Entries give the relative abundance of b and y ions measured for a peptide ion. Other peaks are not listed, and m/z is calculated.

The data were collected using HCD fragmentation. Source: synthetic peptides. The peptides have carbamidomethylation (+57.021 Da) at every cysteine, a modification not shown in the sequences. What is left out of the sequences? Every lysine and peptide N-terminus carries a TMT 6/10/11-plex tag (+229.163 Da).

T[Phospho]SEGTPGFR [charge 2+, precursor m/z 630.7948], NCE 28
```text
175.12,0.680 = y1;
411.18,0.990 = b1;
476.26,1.000 = y4;
498.22,0.080 = b2;
577.31,0.250 = y5;
627.26,0.550 = b3;
634.33,0.830 = y6;
684.28,0.110 = b4;
763.37,0.170 = y7;
785.33,0.300 = b5;
850.41,0.890 = y8;
939.40,0.070 = b7;
1086.47,0.110 = b8
```

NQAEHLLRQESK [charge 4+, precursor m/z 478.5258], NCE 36
```text
232.16,0.010 = y2^2+;
344.21,0.180 = b1;
376.28,0.120 = y1;
397.90,0.030 = b8^3+;
405.21,0.320 = b5^2+;
413.92,0.310 = y8^3+;
438.76,0.090 = y5^2+;
456.93,0.010 = y9^3+;
461.75,0.070 = b6^2+;
463.31,0.200 = y2;
472.27,0.500 = b2;
483.60,0.020 = b10^3+;
495.30,0.650 = y6^2+;
512.61,0.010 = b11^3+;
518.29,0.030 = b7^2+;
543.31,0.360 = b3;
551.84,1.000 = y7^2+;
592.35,0.140 = y3;
596.34,0.030 = b8^2+;
620.37,0.650 = y8^2+;
672.35,0.530 = b4;
684.89,0.210 = y9^2+;
720.41,0.140 = y4;
724.89,0.020 = b10^2+;
784.44,0.020 = y11^2+;
809.41,0.030 = b5
```

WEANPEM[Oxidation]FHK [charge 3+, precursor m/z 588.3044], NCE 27
```text
257.17,0.450 = y2^2+;
330.71,0.210 = y3^2+;
376.28,0.560 = y1;
404.22,0.270 = y4^2+;
416.25,0.030 = b1;
513.33,0.600 = y2;
517.27,0.330 = y6^2+;
545.29,0.130 = b2;
574.29,0.050 = y7^2+;
609.81,0.030 = y8^2+;
616.33,0.170 = b3;
660.40,0.360 = y3;
694.32,0.070 = b9^2+;
730.37,1.000 = b4;
807.44,0.160 = y4;
956.47,0.210 = b6;
1033.53,0.020 = y6;
1103.50,0.060 = b7;
1250.57,0.040 = b8
```

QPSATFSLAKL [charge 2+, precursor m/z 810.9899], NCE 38
```text
358.23,1.000 = b1;
455.28,0.030 = b2;
489.36,0.190 = y2;
542.31,0.060 = b3;
560.40,0.180 = y3;
613.35,0.070 = b4;
632.38,0.030 = y10^2+;
673.48,0.090 = y4;
714.40,0.100 = b5;
745.44,0.170 = b10^2+;
760.51,0.150 = y5;
861.47,0.040 = b6;
907.58,0.110 = y6;
948.50,0.070 = b7;
1008.63,0.100 = y7;
1061.58,0.050 = b8;
1079.67,0.050 = y8;
1166.70,0.050 = y9;
1263.75,0.420 = y10
```

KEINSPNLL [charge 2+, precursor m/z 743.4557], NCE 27
```text
245.19,0.010 = y2;
456.28,0.130 = y4;
472.30,0.050 = b4^2+;
515.82,0.160 = b5^2+;
543.31,0.040 = y5;
564.34,0.020 = b6^2+;
587.43,0.020 = b1;
621.37,0.520 = b7^2+;
657.36,0.010 = y6;
677.91,1.000 = b8^2+;
716.47,0.030 = b2;
770.44,0.010 = y7;
829.55,0.030 = b3;
943.60,0.050 = b4;
1030.63,0.100 = b5
```

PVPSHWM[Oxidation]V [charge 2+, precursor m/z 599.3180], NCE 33
```text
265.12,0.250 = y2;
374.22,0.820 = b5^2+;
426.29,0.360 = b2;
451.20,0.250 = y3;
467.26,0.690 = b6^2+;
540.78,0.770 = b7^2+;
588.26,0.040 = y4;
610.38,0.350 = b4;
747.44,1.000 = b5;
772.34,0.110 = y6;
933.51,0.090 = b6
```

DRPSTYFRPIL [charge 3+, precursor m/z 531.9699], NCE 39
```text
132.10,0.220 = y1;
245.19,0.068 = y2;
251.15,0.542 = b2^2+;
299.68,0.119 = b3^2+;
342.24,0.186 = y3;
345.20,0.475 = b1;
393.72,0.186 = b5^2+;
475.25,1.000 = b6^2+;
498.34,0.119 = y4;
501.30,0.102 = b2;
548.78,0.475 = b7^2+;
625.36,0.237 = y10^2+;
626.84,0.068 = b8^2+;
645.41,0.424 = y5;
675.36,0.068 = b9^2+;
808.47,0.356 = y6;
909.52,0.186 = y7;
949.49,0.068 = b6;
996.55,0.119 = y8;
1093.60,0.237 = y9;
1096.56,0.051 = b7
```

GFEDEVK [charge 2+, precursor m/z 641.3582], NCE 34
```text
287.19,0.260 = b1;
376.28,0.720 = y1;
434.26,0.190 = b2;
475.34,0.430 = y2;
563.30,0.350 = b3;
604.39,0.940 = y3;
678.33,1.000 = b4;
719.41,0.270 = y4;
807.37,0.360 = b5;
848.46,0.110 = y5;
906.44,0.260 = b6;
995.52,0.100 = y6
```

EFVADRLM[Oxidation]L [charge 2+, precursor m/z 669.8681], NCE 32
```text
132.10,0.050 = y1;
279.14,0.370 = y2;
359.21,0.950 = b1;
392.22,0.070 = y3;
474.26,0.840 = b6^2+;
506.28,0.430 = b2;
530.80,0.250 = b7^2+;
548.32,0.700 = y4;
604.32,0.610 = b8^2+;
605.35,0.640 = b3;
663.35,0.060 = y5;
676.39,0.390 = b4;
734.39,0.200 = y6;
791.41,1.000 = b5;
833.45,0.170 = y7;
980.52,0.300 = y8
```

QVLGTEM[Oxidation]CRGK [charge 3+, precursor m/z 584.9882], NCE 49
```text
295.20,0.080 = y3^2+;
358.23,1.000 = b1;
375.22,0.100 = y4^2+;
376.28,0.160 = y1;
433.30,0.620 = y2;
457.30,0.660 = b2;
570.38,0.240 = b3;
589.40,0.010 = y3;
592.29,0.040 = y8^2+;
627.40,0.210 = b4;
728.45,0.140 = b5;
749.43,0.020 = y4;
857.49,0.080 = b6
```

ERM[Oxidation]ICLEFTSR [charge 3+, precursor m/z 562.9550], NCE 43
```text
175.12,1.000 = y1;
258.16,0.650 = b2^2+;
262.15,0.220 = y2;
331.68,0.030 = b3^2+;
359.21,0.250 = b1;
363.20,0.270 = y3;
456.72,0.010 = y7^2+;
468.24,0.050 = b5^2+;
510.27,0.640 = y4;
515.31,0.030 = b2;
524.78,0.020 = b6^2+;
589.30,0.070 = b7^2+;
639.31,0.440 = y5;
713.36,0.010 = b9^2+;
752.39,0.300 = y6;
912.42,0.210 = y7;
1025.51,0.080 = y8
```

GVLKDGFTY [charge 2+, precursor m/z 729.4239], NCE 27
```text
283.13,0.020 = y2;
287.19,0.020 = b1;
386.26,0.050 = b2;
428.80,0.060 = b4^2+;
486.32,1.000 = b5^2+;
499.34,0.040 = b3;
514.83,0.050 = b6^2+;
588.36,0.300 = b7^2+;
638.89,0.430 = b8^2+;
856.60,0.010 = b4;
959.50,0.050 = y6;
1072.59,0.060 = y7;
1171.66,0.020 = y8
```